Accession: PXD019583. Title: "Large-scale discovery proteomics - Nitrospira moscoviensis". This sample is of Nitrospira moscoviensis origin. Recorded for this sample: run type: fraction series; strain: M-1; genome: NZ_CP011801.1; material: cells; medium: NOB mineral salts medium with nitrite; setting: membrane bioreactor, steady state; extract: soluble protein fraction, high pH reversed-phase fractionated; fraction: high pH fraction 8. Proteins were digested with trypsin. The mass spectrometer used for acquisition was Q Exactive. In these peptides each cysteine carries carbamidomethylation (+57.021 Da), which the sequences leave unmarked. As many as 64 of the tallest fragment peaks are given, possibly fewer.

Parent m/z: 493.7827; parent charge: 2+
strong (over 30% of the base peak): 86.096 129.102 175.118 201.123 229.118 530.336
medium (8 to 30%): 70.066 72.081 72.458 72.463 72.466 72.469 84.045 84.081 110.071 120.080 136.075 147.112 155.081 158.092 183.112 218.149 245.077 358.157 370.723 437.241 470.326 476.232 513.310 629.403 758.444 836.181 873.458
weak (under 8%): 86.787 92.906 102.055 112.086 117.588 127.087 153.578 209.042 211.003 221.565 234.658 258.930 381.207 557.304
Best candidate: LDEVGGLKR, 99%
Modifications: none
Formula: C42H75N13O14
Calculated mass: 985.5556 Da
Explained intensity: 55%
Observed mass: 985.551 Da
Assigned peaks:
* 175.12 = y1
* 530.34 = y5
* 629.40 = y6
* 758.44 = y7
* 437.24 = y8^2
* 229.12 = b2
* 358.16 = b3
* 158.09 = y1-NH3
* 513.31 = y5-NH3
* 370.72 = y7-H2O^2
* 201.12 = a2
* 245.08 = internal DE
* 72.08 = immonium V
* 84.05 = immonium E-H2O
* 84.08 = immonium K-NH3
* 86.10 = immonium L/I
* 102.06 = immonium E
* 112.09 = immonium R-NH3